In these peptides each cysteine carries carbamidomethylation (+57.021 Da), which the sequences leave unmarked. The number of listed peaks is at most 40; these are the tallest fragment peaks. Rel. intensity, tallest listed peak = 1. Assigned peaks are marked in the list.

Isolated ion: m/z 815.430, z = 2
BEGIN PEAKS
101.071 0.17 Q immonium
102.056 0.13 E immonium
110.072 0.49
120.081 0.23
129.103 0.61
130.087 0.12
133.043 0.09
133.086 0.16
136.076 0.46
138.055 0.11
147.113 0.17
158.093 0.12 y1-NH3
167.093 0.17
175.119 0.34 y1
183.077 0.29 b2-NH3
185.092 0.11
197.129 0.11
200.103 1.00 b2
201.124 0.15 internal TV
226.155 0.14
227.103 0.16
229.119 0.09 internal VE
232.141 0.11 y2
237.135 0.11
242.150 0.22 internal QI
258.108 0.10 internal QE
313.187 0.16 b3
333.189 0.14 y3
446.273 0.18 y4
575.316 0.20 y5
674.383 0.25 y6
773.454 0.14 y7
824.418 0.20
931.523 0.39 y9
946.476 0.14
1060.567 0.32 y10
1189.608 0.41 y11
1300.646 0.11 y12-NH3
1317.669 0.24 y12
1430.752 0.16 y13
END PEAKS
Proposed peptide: AQIQEEGTVVELTGR (99%)
Molecular formula: C68H116N20O26 | Monoisotopic mass: 1628.8370 Da | Share of listed intensity explained: 60% | Bonds covered: 12 of 14

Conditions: The sample comes from Homo sapiens. Precursor fragmentation: HCD.